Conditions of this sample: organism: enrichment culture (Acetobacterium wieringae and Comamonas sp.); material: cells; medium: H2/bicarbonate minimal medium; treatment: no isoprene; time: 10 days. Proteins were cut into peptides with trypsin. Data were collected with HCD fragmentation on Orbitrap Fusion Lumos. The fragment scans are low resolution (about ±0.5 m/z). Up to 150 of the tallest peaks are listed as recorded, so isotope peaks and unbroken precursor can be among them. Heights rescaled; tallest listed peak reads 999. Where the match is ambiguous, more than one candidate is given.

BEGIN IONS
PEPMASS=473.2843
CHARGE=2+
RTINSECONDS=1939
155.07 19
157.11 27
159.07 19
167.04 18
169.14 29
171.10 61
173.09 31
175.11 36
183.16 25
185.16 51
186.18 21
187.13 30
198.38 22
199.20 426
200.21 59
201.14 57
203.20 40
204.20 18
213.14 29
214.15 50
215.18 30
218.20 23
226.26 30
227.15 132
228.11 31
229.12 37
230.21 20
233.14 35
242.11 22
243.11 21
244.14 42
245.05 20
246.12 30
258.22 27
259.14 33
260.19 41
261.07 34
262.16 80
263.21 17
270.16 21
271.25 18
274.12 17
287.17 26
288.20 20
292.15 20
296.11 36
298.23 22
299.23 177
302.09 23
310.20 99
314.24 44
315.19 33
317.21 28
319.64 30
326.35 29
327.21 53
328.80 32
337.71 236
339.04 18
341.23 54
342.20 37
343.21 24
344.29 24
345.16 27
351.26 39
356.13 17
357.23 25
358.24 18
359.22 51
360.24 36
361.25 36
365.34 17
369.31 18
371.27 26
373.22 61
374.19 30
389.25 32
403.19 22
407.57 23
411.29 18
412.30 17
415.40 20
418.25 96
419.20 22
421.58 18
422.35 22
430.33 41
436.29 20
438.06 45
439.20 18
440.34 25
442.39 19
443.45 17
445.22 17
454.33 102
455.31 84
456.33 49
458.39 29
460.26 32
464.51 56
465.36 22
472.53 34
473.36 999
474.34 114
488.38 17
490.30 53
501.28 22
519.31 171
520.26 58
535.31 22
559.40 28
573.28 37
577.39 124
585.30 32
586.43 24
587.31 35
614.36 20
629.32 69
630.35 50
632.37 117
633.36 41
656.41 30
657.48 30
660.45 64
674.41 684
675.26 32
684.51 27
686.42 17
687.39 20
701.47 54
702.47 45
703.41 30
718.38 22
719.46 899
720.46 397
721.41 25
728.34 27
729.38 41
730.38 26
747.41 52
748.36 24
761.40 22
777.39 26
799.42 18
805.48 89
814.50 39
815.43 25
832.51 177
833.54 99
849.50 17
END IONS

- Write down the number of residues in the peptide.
  Residue count: 9.

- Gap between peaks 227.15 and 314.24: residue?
  Here the gap is 87.09, a match for serine (S) with its residue mass of 87.03.

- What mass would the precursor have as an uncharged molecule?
  944.554 Da, i.e. (m/z − 1.00728) × 2.

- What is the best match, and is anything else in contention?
  LLSLTGVDK (high)

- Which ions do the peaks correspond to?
  199.20,a2
227.15,b2
262.16,y2
314.24,b3
361.25,y3
418.25,y4
419.20,y4 isotope
501.28,y5-H2O
519.31,y5
520.26,y5 isotope
614.36,y6-H2O
632.37,y6
633.36,y6 isotope
684.51,b7
719.46,y7
720.46,y7 isotope
814.50,y8-H2O
832.51,y8
833.54,y8 isotope

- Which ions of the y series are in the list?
  y2, y3, y4, y5, y6, y7 and y8.